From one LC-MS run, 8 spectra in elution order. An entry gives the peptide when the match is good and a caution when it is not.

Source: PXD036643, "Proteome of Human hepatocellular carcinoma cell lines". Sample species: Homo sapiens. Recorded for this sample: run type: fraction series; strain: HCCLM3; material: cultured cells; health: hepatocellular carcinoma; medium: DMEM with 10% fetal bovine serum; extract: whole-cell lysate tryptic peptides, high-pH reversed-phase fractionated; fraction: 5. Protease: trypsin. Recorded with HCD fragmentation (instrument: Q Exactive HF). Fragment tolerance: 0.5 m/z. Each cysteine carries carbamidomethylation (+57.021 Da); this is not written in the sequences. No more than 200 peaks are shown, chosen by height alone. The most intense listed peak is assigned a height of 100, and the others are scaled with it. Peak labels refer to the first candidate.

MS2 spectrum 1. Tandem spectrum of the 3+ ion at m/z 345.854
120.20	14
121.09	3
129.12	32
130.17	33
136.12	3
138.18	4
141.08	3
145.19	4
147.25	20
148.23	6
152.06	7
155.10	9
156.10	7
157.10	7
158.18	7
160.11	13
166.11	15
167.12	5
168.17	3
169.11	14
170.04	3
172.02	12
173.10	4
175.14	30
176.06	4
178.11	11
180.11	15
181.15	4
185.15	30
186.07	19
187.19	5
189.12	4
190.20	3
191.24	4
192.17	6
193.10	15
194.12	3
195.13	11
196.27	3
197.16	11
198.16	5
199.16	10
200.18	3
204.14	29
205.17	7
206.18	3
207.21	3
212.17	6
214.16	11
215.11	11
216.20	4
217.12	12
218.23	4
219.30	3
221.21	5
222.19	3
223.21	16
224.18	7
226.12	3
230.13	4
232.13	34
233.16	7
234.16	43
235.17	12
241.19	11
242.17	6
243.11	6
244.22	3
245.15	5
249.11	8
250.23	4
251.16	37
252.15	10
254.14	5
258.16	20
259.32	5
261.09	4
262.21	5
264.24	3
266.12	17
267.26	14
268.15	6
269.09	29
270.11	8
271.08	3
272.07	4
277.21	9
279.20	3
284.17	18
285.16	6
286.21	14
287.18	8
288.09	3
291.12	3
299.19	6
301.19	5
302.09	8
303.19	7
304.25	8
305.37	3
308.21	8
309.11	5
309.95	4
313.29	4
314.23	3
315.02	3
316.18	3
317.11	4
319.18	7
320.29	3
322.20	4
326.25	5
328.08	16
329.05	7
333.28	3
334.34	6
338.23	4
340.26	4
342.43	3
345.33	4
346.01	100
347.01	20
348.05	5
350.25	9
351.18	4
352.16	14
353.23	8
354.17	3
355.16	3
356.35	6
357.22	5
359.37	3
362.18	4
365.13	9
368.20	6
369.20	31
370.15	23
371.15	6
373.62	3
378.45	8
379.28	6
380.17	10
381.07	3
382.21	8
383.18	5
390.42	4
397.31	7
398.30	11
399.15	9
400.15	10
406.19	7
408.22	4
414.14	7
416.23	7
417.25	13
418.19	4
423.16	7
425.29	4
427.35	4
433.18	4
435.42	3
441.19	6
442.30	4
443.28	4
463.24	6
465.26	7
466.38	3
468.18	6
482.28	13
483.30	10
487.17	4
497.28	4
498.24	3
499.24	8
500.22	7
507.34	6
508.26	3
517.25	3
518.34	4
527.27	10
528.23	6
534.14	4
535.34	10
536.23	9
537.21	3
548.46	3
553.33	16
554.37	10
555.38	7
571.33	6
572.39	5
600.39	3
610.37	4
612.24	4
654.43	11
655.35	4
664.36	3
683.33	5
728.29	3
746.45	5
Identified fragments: b2 251.16 | y2 232.13 | y3 369.20 | y5(3+) or y3(2+) 185.15 | y1 175.14 | a2 223.21 | y6(2+) 328.08 | y5 553.33 | y4 482.28 | y6 654.43 | b3 382.21 | b6(2+) 334.34 | y6 13C 655.35
Candidates, best first:
1. LHMTALHGR	99%
Molecular formula: C44H74N16O11S | Protein: Serine/threonine-protein phosphatase 6 regulatory ankyrin repeat subunit A (ANKRD28, O15084) | Protein's organism: Homo sapiens | Order taken from the database: L1-H2

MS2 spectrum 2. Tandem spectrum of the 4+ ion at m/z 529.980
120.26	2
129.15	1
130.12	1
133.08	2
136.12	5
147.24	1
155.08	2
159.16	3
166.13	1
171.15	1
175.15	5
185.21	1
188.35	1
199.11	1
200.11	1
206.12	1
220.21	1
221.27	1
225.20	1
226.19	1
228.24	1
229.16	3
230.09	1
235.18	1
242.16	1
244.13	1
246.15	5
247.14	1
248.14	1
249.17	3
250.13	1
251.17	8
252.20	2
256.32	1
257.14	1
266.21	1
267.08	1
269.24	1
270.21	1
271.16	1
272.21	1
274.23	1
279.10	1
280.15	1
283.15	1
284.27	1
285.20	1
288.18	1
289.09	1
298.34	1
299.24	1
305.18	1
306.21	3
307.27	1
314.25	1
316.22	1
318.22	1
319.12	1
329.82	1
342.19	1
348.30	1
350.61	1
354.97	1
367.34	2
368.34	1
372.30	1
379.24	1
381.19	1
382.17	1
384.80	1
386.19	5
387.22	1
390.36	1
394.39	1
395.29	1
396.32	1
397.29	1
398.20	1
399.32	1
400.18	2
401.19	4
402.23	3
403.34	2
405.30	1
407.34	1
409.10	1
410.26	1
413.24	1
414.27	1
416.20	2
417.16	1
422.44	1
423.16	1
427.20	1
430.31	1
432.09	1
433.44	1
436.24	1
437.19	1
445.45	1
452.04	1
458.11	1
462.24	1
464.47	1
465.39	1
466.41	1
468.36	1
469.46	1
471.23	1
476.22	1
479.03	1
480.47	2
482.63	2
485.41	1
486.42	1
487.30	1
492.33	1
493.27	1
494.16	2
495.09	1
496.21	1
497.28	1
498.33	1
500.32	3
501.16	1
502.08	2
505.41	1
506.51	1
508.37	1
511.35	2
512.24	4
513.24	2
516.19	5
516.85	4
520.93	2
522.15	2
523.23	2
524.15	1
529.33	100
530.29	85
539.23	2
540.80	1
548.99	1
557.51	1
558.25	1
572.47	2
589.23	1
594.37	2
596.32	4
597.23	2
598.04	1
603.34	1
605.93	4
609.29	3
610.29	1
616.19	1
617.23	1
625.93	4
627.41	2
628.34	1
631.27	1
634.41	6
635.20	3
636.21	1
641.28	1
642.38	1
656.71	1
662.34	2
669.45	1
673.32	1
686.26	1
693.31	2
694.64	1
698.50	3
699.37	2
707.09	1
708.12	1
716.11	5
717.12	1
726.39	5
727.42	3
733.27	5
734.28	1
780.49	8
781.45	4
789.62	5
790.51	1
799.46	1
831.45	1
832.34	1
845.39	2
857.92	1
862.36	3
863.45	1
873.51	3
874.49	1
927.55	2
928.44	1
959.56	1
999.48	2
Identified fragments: y10(2+) 634.41 | y11(2+) 716.11 | a2 246.15 | immonium Y 136.12 | y12(2+) 789.62 | y1 175.15 | y5 733.27 | y4 596.32 | y9(2+) 605.93 | y6 862.36 | b4 539.23 | y7 999.48 | y3 436.24 | y6 13C 863.45 | y5 13C 734.28 | b2 274.23 | b5 686.26
Candidates, best first:
1. CLQHFYGPNHEHCFNR selected as M+1	99%
Molecular formula: C92H126N30O25S2 | Protein: Hepatocyte growth factor receptor (MET, P08581) | Protein's organism: Homo sapiens | Order taken from the database: C1-L2, Q3-H4, P8-N9, F14-N15

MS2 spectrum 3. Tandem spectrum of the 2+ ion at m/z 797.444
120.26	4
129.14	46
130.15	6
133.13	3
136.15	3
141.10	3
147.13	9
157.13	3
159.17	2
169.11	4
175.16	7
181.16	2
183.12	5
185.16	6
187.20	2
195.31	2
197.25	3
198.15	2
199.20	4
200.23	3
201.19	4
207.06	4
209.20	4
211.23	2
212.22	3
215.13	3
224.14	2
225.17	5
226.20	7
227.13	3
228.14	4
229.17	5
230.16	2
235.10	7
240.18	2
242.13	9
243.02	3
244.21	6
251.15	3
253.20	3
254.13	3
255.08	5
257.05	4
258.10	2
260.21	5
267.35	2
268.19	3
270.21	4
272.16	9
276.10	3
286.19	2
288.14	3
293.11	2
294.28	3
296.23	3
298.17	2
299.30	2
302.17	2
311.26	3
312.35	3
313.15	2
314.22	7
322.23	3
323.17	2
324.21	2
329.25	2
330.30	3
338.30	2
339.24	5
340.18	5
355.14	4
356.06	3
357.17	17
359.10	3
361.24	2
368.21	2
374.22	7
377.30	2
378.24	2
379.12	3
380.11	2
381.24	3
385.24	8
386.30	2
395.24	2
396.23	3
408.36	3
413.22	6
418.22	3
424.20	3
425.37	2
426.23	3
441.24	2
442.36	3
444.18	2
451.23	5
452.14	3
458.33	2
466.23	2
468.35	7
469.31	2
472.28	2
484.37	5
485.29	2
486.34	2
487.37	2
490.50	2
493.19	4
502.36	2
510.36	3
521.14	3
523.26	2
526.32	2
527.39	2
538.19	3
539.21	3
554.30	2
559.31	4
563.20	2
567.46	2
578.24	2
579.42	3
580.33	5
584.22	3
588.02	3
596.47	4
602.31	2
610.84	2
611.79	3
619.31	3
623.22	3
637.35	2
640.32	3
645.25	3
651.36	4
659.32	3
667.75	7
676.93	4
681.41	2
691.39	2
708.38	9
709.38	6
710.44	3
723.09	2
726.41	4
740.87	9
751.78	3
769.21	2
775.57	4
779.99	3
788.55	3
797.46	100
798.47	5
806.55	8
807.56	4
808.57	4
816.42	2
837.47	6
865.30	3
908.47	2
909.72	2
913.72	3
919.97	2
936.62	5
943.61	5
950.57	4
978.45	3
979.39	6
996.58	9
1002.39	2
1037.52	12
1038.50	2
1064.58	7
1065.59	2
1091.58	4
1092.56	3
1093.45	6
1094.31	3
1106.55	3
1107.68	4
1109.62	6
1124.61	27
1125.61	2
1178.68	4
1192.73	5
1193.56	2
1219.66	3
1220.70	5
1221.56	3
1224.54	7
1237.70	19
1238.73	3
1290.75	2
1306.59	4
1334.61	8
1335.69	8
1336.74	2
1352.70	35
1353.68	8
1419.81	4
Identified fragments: y1-18 129.14 | y12 1352.70 | y10 1124.61 | y11 1237.70 | b3 357.17 | y9 1037.52 | y1 147.13 | b2 242.13 | y13(2+) 740.87 | b12 1334.61 | y12 13C 1353.68 | y3 374.22 | a10 1064.58 | y7 837.47 | b9 979.39 | y2 260.21 | b11 1220.70 | y8 936.62 | b3-18 339.24 | y4-18 484.37 | b2-17 225.17 | a13 1419.81 | y12(2+) 676.93 | a4 442.36 | y11-18 1219.66 | y10-18 1106.55 | y11 13C 1238.73 | b11 13C 1221.56 | b6-18 640.32 | y4 502.36 | y9 13C 1038.50 | b8 908.47 | y10 13C 1125.61 | b2-18 224.14 | a3 329.25
Candidates, best first:
1. IKDLSTVEALQNLK and a sodium ion in place of a proton (+21.982 Da), position not fixed by the fragments	90%
Protein: Acidic leucine-rich nuclear phosphoprotein 32 family member E (ANP32E, Q9BTT0) | Protein's organism: Homo sapiens

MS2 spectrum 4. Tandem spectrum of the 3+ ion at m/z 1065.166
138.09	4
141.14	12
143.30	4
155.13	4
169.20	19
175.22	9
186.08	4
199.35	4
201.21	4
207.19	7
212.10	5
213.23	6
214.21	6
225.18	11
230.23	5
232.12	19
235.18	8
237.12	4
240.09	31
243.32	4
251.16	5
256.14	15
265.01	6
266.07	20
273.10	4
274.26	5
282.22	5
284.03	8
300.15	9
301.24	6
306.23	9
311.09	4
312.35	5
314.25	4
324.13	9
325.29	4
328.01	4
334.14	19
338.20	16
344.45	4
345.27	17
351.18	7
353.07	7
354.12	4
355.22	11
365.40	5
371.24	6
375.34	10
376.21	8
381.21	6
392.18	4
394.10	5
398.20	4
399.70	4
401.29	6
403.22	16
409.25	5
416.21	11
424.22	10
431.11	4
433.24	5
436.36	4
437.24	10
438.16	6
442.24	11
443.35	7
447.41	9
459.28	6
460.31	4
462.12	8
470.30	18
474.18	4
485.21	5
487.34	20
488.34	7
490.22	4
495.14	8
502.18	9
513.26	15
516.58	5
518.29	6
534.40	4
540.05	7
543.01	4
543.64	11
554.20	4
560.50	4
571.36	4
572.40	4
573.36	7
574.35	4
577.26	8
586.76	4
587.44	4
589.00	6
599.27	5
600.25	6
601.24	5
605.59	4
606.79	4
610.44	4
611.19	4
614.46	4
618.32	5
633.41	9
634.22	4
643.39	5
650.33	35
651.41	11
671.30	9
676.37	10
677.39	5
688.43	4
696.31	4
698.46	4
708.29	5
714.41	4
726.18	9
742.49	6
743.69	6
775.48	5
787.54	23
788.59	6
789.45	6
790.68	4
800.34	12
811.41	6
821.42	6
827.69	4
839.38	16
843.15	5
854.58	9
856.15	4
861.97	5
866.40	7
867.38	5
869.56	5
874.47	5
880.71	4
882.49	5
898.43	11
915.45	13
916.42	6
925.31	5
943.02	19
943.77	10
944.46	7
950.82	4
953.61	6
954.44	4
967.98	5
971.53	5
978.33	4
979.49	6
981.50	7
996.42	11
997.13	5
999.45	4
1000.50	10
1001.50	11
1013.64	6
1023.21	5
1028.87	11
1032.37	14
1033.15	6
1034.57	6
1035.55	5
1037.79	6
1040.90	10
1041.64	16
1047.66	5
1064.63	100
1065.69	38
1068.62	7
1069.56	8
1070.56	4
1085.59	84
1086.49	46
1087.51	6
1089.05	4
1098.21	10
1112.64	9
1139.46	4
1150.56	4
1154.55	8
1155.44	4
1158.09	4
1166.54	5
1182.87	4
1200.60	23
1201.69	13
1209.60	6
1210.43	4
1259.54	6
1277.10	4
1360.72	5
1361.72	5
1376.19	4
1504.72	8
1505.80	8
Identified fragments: y10 1085.59 | y10 13C 1086.49 | y6 650.33 | b15(2+) or y7 787.54 | y11 1200.60 | y5 487.34 | y17(2+) 943.02 | y2 232.12 | y5-17 470.30 | y3 345.27 | b6 513.26 | b3-18 256.14 | y8 915.45 | y11 13C 1201.69 | b2-18 141.14 | b5 442.24 | y8-17 898.43 | y4 416.21 | y6 13C 651.41 | b5-18 424.22 | y19(2+) 1040.90 | b7 676.37 | y1 175.22 | b11 1112.64 | y14 1504.72 | y14 13C 1505.80 | y5 13C 488.34 | b4 371.24 | y8 13C 916.42 | b7 13C 677.39 | y12 1360.72 | b10 999.45 | y25(2+) 1376.19
Candidates, best first:
1. ASDPAAYVSHLPVHQDGSCN[+0.9840]GLQHYAALGR selected as M+1	90%
Molecular formula: C137H206N42O45S | Protein: DNA-directed RNA polymerase, mitochondrial (POLRMT, O00411) | Protein's organism: Homo sapiens | Order taken from the database: A1-P4, V8-H10, P12-V13, H14-D16, G17-S18, G21-L22, Q23-H24

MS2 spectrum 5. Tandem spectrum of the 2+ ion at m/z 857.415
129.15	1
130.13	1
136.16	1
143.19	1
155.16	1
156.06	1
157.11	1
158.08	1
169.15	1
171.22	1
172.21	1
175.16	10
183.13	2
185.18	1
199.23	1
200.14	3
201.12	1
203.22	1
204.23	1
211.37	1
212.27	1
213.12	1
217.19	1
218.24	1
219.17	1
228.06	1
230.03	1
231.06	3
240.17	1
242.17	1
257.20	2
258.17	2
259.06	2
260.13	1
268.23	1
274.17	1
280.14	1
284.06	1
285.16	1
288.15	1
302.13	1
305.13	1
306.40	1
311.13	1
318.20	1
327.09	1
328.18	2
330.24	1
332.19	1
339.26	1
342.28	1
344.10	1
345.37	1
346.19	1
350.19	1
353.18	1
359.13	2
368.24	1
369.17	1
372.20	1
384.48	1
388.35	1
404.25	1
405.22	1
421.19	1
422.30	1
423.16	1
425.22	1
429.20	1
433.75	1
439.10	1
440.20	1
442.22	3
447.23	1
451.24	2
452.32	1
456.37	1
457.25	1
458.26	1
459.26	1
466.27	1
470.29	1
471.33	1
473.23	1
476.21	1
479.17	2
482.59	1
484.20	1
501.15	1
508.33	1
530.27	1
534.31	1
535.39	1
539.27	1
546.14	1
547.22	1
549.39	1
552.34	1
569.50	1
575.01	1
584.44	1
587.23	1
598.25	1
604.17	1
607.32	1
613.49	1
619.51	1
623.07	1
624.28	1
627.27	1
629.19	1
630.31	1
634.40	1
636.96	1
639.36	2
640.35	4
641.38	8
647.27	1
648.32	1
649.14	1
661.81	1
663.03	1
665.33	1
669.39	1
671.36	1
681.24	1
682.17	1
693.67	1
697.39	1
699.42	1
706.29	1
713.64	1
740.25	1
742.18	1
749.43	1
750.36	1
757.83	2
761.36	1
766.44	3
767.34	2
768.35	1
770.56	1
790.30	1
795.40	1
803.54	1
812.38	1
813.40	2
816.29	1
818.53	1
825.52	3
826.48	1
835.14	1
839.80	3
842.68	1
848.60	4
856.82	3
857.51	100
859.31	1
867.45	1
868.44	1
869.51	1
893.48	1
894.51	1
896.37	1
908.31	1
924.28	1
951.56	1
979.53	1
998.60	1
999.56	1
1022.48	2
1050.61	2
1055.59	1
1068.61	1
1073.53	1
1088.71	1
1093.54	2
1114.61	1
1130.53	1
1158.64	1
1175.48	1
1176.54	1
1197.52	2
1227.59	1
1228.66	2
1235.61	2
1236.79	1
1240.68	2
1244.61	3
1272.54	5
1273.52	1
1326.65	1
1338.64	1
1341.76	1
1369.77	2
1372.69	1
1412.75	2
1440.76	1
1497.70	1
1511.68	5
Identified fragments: y1 175.16 | b12 1272.54 | parent-18(2+) 848.60 | b2 200.14 | b8 825.52 | y4 442.22 | b3 328.18 | y2-17 257.20 | a4 451.24 | y12 1235.61 | b2-17 183.13 | b4 479.17 | y1-17 158.08 | a5 598.25 | y1-18 157.11 | a6 669.39 | b3-17 311.13 | b14 1440.76 | y2 274.17 | b8 13C 826.48 | y12 13C 1236.79 | b12 13C 1273.52 | b6 697.39 | y11 1088.71 | y3 345.37 | b11 1158.64
Candidates, best first:
1. AQQEFAAGVFSNPAVR plus a sodium ion in place of a proton (+21.982 Da), site not determined	90%
Protein: Secretory carrier-associated membrane protein 3 (SCAMP3, O14828) | Protein's organism: Homo sapiens

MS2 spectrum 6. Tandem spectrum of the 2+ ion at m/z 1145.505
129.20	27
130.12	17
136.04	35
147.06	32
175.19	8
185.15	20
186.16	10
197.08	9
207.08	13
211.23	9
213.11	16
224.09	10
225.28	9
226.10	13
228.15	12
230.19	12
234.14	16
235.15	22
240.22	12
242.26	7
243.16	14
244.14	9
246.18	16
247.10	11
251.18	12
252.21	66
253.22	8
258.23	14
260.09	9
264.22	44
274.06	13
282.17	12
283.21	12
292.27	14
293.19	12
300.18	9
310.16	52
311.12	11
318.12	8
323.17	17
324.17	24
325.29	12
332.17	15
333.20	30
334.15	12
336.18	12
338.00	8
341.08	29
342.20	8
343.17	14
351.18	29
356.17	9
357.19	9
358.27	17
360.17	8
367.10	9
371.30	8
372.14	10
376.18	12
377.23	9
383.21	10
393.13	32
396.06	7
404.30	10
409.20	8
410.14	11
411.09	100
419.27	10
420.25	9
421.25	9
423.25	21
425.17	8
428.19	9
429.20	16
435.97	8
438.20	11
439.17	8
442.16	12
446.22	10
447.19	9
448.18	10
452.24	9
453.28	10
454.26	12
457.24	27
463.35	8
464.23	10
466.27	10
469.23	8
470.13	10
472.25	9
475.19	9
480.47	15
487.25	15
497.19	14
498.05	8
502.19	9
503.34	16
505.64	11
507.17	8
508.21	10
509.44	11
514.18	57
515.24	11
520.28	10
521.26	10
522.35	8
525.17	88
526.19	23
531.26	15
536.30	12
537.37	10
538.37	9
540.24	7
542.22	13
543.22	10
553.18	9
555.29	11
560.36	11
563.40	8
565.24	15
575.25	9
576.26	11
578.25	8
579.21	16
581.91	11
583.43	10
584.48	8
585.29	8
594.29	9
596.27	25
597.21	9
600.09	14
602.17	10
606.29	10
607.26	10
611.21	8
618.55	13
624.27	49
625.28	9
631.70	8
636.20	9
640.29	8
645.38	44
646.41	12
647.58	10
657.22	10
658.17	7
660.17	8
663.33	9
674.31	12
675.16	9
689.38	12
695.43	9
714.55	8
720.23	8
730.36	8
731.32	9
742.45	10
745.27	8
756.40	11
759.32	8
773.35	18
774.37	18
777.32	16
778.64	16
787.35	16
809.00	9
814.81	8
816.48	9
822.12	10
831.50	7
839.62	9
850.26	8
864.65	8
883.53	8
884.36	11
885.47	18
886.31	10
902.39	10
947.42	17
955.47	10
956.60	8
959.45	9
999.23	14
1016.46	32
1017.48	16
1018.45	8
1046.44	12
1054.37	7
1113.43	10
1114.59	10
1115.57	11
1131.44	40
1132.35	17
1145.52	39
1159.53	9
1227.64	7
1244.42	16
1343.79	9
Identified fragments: b3 411.09 | b4 525.17 | y4 514.18 | y2 310.16 | b5 624.27 | y5 645.38 | y9 1131.44 | immonium Y 136.04 | y8 1016.46 | y1 147.06 | b3-18 393.13 | y3 457.24 | a5 596.27 | b4 13C 526.19 | y6 774.37 | y9 13C 1132.35 | b7 947.42 | b6 787.35 | a2 246.18 | y8 13C 1017.48 | a4 or y4-17 497.19 | b2 274.06 | b8 1046.44 | y5 13C 646.41 | y4 13C 515.24 | y7-18 884.36 | b5-17 607.26 | b4-17 508.21 | a3 383.21 | b5-18 606.29 | y7 902.39 | b9 1159.53 | b5 13C 625.28 | a6 759.32 | b4-18 507.17 | y10-17 1227.64
Candidates, best first:
1. SWHNVYCVIN[+0.9840]NQEMGFYK	65%
2. SWHNVYCVINN[+0.9840]QEMGFYK	25%
Positional isomers that this scan does not fully resolve.
Protein: Spectrin beta chain, non-erythrocytic 1 (SPTBN1, Q01082) | Protein's organism: Homo sapiens

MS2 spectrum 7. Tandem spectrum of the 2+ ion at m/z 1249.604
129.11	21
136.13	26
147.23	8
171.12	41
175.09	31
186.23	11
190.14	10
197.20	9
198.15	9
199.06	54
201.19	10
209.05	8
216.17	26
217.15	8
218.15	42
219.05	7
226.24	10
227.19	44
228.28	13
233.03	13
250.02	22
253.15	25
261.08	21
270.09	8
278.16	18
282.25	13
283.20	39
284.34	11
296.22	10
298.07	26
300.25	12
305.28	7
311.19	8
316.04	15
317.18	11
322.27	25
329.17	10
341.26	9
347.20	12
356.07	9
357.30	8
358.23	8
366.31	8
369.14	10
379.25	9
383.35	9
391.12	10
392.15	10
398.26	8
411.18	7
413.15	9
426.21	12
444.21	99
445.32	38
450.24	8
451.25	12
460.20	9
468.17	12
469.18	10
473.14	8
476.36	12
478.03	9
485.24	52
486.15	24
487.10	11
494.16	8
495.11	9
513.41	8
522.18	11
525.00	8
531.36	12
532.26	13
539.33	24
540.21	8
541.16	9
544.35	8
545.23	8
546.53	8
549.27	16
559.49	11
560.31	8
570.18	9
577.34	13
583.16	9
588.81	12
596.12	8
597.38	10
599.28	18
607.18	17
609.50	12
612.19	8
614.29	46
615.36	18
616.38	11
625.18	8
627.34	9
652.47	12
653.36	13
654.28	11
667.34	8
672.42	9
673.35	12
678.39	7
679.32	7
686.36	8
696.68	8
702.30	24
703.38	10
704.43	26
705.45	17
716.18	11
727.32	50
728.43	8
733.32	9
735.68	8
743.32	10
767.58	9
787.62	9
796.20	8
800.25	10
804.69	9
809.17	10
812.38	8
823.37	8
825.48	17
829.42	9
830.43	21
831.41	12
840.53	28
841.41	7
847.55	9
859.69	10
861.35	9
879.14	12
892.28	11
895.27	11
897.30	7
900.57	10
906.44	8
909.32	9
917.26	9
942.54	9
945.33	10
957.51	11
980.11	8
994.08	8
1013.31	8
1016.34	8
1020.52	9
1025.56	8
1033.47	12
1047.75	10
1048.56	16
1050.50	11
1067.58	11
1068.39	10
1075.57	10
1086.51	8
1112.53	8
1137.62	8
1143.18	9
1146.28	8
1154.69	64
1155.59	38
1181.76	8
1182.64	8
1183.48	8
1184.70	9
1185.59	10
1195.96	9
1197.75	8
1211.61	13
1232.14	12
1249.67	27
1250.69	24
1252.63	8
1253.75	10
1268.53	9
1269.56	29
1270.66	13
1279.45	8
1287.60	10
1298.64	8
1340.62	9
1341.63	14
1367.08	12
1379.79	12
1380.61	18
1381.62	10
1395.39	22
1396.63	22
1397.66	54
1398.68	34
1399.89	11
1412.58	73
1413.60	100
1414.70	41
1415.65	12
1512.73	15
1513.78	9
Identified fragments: b13-18 1413.60 | y9 1154.69 | y11 1397.66 | b2 199.06 | y3 485.24 | y5 727.32 | y4 614.29 | a2 171.12 | b13-18 13C 1414.70 | y9 13C 1155.59 | y11 13C 1398.68 | y1 175.09 | y10 1269.56 | y6 840.53 | immonium Y 136.13 | y2 322.27 | y11-17 1380.61 | y4 13C 615.36 | a5 549.27 | y12 1512.73 | b5 577.34 | b3-18 282.25 | y10 13C 1270.66 | b6-18 673.35 | b3 300.25 | y3-17 468.17 | y8 1067.58 | y8-17 1050.50 | y11-17 13C 1381.62 | y12 13C 1513.78 | y5 13C 728.43 | y10-17 1252.63 | y9-17 1137.62 | y6-17 823.37 | y6 13C 841.41 | y2-17 305.28
Candidates, best first:
1. VVTNYNSAHDQN[+0.9840]SNLLIEYFR	80%
2. VVTNYNSAHDQNSN[+0.9840]LLIEYFR	5%
Positional isomers that this scan does not fully resolve.
Protein: Protein-glutamine gamma-glutamyltransferase 2 (TGM2, P21980) | Protein's organism: Homo sapiens

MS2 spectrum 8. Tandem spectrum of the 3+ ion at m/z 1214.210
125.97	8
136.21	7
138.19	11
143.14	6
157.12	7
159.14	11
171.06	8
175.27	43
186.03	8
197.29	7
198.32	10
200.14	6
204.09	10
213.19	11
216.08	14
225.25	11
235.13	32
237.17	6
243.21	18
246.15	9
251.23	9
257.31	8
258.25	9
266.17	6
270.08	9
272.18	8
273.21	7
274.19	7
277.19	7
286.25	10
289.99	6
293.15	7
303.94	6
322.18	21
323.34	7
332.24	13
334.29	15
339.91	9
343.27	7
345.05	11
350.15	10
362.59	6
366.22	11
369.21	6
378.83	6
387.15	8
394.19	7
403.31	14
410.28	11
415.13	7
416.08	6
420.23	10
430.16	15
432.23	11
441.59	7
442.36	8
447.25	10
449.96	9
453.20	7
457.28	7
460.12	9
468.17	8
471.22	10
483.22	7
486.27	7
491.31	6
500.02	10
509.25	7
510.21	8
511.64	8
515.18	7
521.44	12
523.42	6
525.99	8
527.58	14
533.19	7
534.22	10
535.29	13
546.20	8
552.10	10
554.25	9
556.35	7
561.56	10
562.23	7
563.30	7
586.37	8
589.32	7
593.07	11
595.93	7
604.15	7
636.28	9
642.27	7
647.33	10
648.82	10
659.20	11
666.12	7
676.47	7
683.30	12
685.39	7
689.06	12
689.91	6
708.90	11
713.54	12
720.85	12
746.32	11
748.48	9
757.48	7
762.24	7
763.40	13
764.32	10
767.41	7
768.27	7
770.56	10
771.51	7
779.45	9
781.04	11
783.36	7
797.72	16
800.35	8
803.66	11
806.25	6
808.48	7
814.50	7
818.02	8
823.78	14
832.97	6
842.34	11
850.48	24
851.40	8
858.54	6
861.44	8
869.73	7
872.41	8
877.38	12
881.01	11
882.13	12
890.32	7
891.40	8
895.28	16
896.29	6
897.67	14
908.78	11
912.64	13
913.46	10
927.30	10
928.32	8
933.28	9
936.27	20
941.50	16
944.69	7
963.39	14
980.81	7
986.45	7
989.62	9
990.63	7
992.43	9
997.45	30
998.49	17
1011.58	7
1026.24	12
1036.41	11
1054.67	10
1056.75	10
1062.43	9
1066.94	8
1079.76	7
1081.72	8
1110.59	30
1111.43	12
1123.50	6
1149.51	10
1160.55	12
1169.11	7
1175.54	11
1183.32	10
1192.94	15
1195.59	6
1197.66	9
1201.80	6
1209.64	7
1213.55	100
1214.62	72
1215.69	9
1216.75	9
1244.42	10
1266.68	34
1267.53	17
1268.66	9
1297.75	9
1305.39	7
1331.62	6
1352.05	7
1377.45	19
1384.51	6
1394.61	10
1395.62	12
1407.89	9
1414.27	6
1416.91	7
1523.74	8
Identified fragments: y1 175.27 | y11 or b13 1266.68 | y8 997.45 | y9 1110.59 | y7 850.48 | y8 13C 998.49 | b10 941.50 | y3 403.31 | b3 216.08 | y6 763.40 | y9 13C 1111.43 | b2 159.14 | b16(2+) 803.66 | b5-18 432.23 | b9 842.34 | y13 1523.74 | y7 13C 851.40 | y2-18 272.18 | y4 563.30 | y5 676.47 | immonium Y 136.21 | y10 1209.64
Candidates, best first:
1. TGGM[+15.9949]SASPHVLPDDSHMDTYEQGVLFSSLCLDR selected as M+2	99%
Molecular formula: C153H236N42O55S3 | Protein: Presequence protease, mitochondrial (PITRM1, Q5JRX3) | Protein's organism: Homo sapiens | Order taken from the database: T1-G2, M4-H9, L11-H16, M17-Y20, E21-G23, L31-D32